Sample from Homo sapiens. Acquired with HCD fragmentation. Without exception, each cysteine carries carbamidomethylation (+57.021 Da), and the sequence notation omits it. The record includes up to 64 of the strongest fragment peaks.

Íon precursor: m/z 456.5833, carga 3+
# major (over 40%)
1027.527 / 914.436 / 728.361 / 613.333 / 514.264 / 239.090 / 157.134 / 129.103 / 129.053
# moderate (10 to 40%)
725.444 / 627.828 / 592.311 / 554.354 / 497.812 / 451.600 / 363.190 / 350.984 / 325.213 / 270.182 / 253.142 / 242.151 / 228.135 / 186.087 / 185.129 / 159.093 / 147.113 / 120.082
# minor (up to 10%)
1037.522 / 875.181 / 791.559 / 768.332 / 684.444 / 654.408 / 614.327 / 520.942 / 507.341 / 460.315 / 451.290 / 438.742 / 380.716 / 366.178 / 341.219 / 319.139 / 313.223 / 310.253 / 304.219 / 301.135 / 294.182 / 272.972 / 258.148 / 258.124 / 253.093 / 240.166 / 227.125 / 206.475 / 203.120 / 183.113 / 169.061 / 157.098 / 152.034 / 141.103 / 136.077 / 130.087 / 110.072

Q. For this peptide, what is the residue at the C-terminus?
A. K, lysine.

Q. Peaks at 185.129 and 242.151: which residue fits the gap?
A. The residue matching the gap of 57.022 is glycine (G), residue mass 57.021.

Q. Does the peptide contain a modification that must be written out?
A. No, there is none to report.

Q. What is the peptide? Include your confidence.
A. LAGVLWDHLSEK [99%]

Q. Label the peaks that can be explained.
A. 914.436 = y7+, 157.134 = a2+, 514.264 = y8++, 728.361 = y6+, 129.103 = y1-H2O+, 1027.527 = y8+, 613.333 = y5+, 228.135 = internal AGV, 185.129 = b2+, 592.311 = y10++, 147.113 = y1+, 627.828 = y11++, 270.182 = internal GVL, 363.190 = y3+, 159.093 = imm W, 242.151 = b3+, 130.087 = y1-NH3+, 157.098 = internal GV, 366.178 = internal DHL, 258.148 = y2-H2O+, 313.223 = a4+, 341.219 = b4+, 253.093 = internal DH, 110.072 = imm H

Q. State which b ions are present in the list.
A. b2, b3 and b4.

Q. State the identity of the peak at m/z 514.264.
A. The ion observed at m/z 514.264 is y8++. It represents the last 8 residues (LWDHLSEK), charge 2+.

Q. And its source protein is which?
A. Serine/threonine-protein kinase 32C (STK32C, Q86UX6), residues 353 to 364.

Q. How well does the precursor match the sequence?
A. Expected m/z 456.5821; deviation +2.6 ppm.